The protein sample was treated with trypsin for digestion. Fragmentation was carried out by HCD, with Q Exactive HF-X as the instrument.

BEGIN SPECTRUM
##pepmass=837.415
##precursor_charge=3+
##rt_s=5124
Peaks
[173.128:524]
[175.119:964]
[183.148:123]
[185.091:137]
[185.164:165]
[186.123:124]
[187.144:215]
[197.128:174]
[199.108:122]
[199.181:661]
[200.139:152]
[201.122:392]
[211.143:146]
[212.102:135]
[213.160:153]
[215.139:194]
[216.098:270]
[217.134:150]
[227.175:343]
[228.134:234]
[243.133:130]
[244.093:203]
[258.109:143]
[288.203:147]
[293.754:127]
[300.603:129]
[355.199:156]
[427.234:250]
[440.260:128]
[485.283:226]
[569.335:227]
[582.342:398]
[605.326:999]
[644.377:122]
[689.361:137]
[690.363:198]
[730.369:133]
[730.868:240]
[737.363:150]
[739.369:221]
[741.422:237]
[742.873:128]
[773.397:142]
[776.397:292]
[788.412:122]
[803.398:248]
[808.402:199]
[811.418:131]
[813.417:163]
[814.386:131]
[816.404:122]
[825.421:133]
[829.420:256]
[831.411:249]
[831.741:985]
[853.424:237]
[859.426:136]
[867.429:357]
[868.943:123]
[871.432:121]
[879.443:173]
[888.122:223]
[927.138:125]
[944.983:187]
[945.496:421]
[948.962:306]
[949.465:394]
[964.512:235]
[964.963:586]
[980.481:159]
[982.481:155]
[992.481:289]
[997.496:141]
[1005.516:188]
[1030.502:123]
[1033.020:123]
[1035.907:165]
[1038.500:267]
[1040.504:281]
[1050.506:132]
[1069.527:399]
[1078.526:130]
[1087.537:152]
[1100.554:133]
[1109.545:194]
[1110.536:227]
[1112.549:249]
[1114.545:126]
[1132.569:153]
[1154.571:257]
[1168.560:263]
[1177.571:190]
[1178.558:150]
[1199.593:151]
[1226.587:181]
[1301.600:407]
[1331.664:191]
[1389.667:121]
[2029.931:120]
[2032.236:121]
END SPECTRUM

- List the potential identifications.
  RQIEYYFSVDNLERDFFLR [90%]

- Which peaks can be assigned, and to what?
  175.119 is y1 | 288.203 is y2 | 427.234 is y6 2+ | 582.342 is y4 | 605.326 is y9 2+ | 690.363 is b5 | 825.421 is a6 | 829.420 is y13 2+ | 831.411 is prec-H2O 3+ | 831.741 is prec-NH3 3+ | 853.424 is b6 | 964.512 is y7-H2O | 964.963 is b15 2+ | 982.481 is b7-H2O | 992.481 is y15 2+ | 1038.500 is b16 2+ | 1069.527 is b8-H2O | 1087.537 is b8 | 1168.560 is b18 2+ | 1177.571 is y18 2+ | 1301.600 is b10

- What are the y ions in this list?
  y1, y2, y4, y6, y9, y13, y15 and y18.

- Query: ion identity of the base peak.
  Identity of m/z 605.326: y9 2+ - the last 9 residues (NLERDFFLR), charge 2+.

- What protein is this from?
  La-related protein 1 (LARP1, Q6PKG0), residues 409 to 427.

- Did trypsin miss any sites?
  Missed sites: 2, after R1 and R14.